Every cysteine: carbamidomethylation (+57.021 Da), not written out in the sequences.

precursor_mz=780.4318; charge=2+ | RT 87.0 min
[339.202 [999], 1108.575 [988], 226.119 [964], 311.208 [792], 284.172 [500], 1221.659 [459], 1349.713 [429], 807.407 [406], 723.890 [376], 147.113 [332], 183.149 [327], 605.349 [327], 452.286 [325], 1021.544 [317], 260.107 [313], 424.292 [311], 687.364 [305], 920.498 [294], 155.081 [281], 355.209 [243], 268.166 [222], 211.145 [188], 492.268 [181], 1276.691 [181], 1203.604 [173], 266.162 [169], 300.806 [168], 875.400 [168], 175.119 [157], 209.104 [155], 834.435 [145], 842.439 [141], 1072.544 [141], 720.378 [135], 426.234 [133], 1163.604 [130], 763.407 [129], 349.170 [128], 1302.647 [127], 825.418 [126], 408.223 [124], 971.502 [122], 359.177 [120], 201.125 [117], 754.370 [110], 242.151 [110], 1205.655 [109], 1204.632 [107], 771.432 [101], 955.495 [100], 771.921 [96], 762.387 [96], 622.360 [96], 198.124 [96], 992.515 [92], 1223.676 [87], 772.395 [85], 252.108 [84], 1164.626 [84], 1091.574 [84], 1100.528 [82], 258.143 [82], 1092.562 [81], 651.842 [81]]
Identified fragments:
147.11 y1 +K
284.17 y2 +H
355.21 y3 +A
492.27 y4 +H
605.35 y5 +L
720.38 y6 +D
807.41 y7 +S
920.50 y8 +L
1021.54 y9 +T
1108.58 y10 +S
1221.66 y11 +L
1349.71 y13 +GA
723.89 y14²⁺ +P
211.15 b2 +LP
268.17 b3 +G
339.20 b4 +A
452.29 b5 +L
1205.66 b12
1276.69 b13 +A
266.16 y2-H2O
1204.63 y11-NH3
622.36 b7-H2O
183.15 a2
311.21 a4
424.29 a5
771.43 precursor-H2O²⁺
771.92 precursor-NH3²⁺
155.08 internal-PG
201.13 internal-LS
209.10 internal-HA
226.12 internal-PGA
242.15 internal-GAL
426.23 internal-PGALS
Candidates, best first: {"LPGALSTLSDLHAHK": "confident"}
Elemental formula: C69H114N20O21
Precursor error: +1.5 ppm
Bonds covered: 14 of 14
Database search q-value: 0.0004
Measured neutral mass: 1558.849 Da
Residues the ladder does not order: none

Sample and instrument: The sample comes from Rattus norvegicus. The sample: strain: Sprague-Dawley; material: liver; treatment: none (standard diet alone); dose: 0 mg/kg body weight; medium: standard diet; time: 12 weeks. The protease used was trypsin. Acquisition: HCD on Q Exactive.